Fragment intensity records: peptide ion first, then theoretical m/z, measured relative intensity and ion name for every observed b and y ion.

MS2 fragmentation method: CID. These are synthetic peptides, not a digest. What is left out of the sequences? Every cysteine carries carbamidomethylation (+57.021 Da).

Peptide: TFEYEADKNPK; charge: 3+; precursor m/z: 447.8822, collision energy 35
249.123=80 [b_2+];336.687=20 [y_6++];482.740=70 [y_8++];547.262=999 [y_9++];620.796=190 [y_10++]

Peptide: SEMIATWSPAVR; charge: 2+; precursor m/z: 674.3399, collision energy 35
217.082=60 [b_2+];274.187=10 [y_2+];345.224=10 [y_3+];348.122=200 [b_3+];442.277=699 [y_4+];444.240=10 [y_8++]
461.206=210 [b_4+];529.309=999 [y_5+];532.244=260 [b_5+];566.303=160 [y_10++];630.824=10 [y_11++];633.291=330 [b_6+]
715.389=619 [y_6+];816.436=629 [y_7+];819.371=390 [b_7+];887.473=649 [y_8+];906.403=390 [b_8+];1000.557=120 [y_9+]
1074.492=20 [b_10+];1131.598=30 [y_10+];1173.561=90 [b_11+]

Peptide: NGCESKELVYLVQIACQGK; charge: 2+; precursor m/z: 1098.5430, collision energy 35
332.193=29 [y_3+];461.145=44 [b_4+];492.223=162 [y_4+];508.781=29 [y_9++];548.177=29 [b_5+];563.261=220 [y_5+]
590.769=15 [b_10++];639.847=44 [y_11++];647.311=59 [b_11++];676.345=220 [y_6+];696.845=29 [b_12++];760.911=44 [y_13++]
804.403=367 [y_7+];805.315=250 [b_7+];817.416=44 [b_14++];824.958=44 [y_14++];868.474=88 [y_15++];903.472=470 [y_8+]
918.399=397 [b_8+];932.995=88 [y_16++];996.979=73 [b_17++];1013.011=162 [y_17++];1016.556=455 [y_9+];1017.467=838 [b_9+]
1025.490=250 [b_18++];1179.619=999 [y_10+];1180.530=808 [b_10+];1278.688=338 [y_11+];1293.614=294 [b_11+];1391.771=162 [y_12+]
1392.683=411 [b_12+];1520.814=309 [y_13+];1633.825=191 [b_14+];1648.909=59 [y_14+];1704.863=88 [b_15+];1735.941=103 [y_15+]
1864.984=29 [y_16+]

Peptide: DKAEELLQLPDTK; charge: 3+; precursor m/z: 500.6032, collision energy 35
230.624=87 [y_4++];244.129=87 [b_2+];248.160=130 [y_2+];287.166=130 [y_5++];343.671=87 [b_6++];351.195=261 [y_6++]
400.213=608 [b_7++];407.737=304 [y_7++];444.209=130 [b_4+];460.240=912 [y_4+];464.279=869 [y_8++];520.785=521 [b_9++]
573.324=825 [y_5+];593.322=130 [y_10++];626.825=87 [b_11++];628.840=87 [y_11++];677.348=87 [b_12++];686.336=739 [b_6+]
701.383=999 [y_6+];799.420=304 [b_7+];814.467=87 [y_7+];927.478=217 [b_8+]

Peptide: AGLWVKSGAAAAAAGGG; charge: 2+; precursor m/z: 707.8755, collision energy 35
242.150=20 [b_3+];261.119=130 [y_4+];332.156=180 [y_5+];400.227=70 [b_8++];403.194=270 [y_6+];428.229=260 [b_4+]
474.231=190 [y_7+];494.265=10 [y_13++];506.782=50 [b_11++];527.298=569 [b_5+];542.301=360 [b_12++];545.268=200 [y_8+]
577.819=999 [b_13++];587.304=320 [y_14++];613.338=949 [b_14++];616.305=90 [y_9+];641.849=719 [b_15++];643.846=80 [y_15++]
655.393=170 [b_6+];670.359=759 [b_16++];672.357=20 [y_16++];673.326=90 [y_10+];742.425=100 [b_7+];760.358=260 [y_11+]
799.446=110 [b_8+];870.483=290 [b_9+];888.453=529 [y_12+];941.520=360 [b_10+];987.522=310 [y_13+];1012.557=629 [b_11+]
1083.595=509 [b_12+];1154.632=529 [b_13+];1173.601=40 [y_14+];1225.669=60 [b_14+]

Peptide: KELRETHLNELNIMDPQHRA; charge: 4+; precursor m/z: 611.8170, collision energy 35
203.447=10 [y_5+++];246.156=30 [y_2+];258.145=20 [b_2+];304.667=569 [y_5++];323.164=10 [y_8+++];362.180=70 [y_6++]
371.229=20 [b_3+];374.540=20 [b_9+++];383.215=180 [y_3+];398.873=10 [y_10+++];417.554=20 [b_10+++];427.701=50 [y_7++]
441.887=20 [y_11+++];447.743=130 [b_7++];455.249=30 [b_11+++];479.902=30 [y_12+++];484.243=80 [y_8++];493.263=210 [b_12+++]
504.285=170 [b_8++];511.274=190 [y_4+];517.596=80 [y_13+++];527.330=40 [b_4+];530.958=90 [b_13+++];541.264=80 [y_9++]
561.307=120 [b_9++];563.283=50 [y_14+++];574.638=30 [b_14+++];596.965=100 [y_15+++];597.806=330 [y_10++];608.326=40 [y_5+]
625.828=100 [b_10++];639.979=20 [y_16+++];645.332=10 [b_16+++];656.373=120 [b_5+];662.327=50 [y_11++];682.370=250 [b_11++]
688.018=20 [b_17+++];692.013=20 [y_17+++];719.349=160 [y_12++];723.353=350 [y_6+];729.708=140 [y_18+++];733.704=40 [b_18+++]
739.392=999 [b_12++];757.420=30 [b_6+];772.722=260 [y_19+++];775.891=190 [y_13++];785.738=40 [b_19+++];795.934=829 [b_13++]
844.420=100 [y_14++];854.394=490 [y_7+];861.454=140 [b_14++];894.479=40 [b_7+];918.967=739 [b_15++];967.478=30 [y_8+]
1007.563=20 [b_8+];1081.521=20 [y_9+]